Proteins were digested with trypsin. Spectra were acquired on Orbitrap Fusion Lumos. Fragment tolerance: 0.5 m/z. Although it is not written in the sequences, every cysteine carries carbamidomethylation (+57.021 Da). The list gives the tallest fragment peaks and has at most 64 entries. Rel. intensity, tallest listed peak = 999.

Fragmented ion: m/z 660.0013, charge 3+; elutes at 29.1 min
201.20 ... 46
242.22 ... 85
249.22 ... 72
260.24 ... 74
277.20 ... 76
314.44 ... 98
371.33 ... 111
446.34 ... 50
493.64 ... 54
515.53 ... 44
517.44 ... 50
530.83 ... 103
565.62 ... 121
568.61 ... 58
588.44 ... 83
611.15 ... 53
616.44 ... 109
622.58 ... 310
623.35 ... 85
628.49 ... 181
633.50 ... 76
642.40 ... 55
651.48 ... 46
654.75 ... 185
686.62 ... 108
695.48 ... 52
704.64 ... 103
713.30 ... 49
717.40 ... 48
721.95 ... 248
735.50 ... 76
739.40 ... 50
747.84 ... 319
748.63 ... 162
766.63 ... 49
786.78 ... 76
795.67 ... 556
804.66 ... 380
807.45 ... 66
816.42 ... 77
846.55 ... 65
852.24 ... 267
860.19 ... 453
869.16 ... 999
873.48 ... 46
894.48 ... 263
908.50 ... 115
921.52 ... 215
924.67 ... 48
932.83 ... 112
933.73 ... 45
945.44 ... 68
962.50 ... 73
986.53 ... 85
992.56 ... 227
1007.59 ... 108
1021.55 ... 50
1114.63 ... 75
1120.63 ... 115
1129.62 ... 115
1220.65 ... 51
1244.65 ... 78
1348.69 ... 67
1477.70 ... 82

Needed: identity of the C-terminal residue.
The residue is lysine (K).

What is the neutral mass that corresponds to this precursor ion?
The expression (m/z − 1.00728) × 3 evaluates to 1976.982 Da.

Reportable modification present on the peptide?
Nope.

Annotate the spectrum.
b(2) 242.22 | y(2) 260.24 | b(3) or y(3)-H2O 371.33 | y(4) 446.34 | y(5) 517.44 | b(15)^3 or y(15)-H2O^3 530.83 | y(11)^2 565.62 | y(6) 588.44 | b(11)^2 or y(17)^3 622.58 | y(13)-H2O^2 695.48 | y(13)^2 704.64 | y(7) 735.50 | y(14)^2 747.84 | b(15)^2 795.67 | y(15)^2 804.66 | b(16)^2 860.19 | y(16)^2 869.16 | y(9) 921.52 | y(17)^2 932.83 | b(8) 986.53 | y(10) 992.56 | y(11) 1129.62 | y(12) 1244.65 | y(14)-NH3 1477.70

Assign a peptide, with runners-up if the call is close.
#1 LKEISYDHAEGFAAGELK: high

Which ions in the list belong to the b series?
b2, b8, b15 and b16.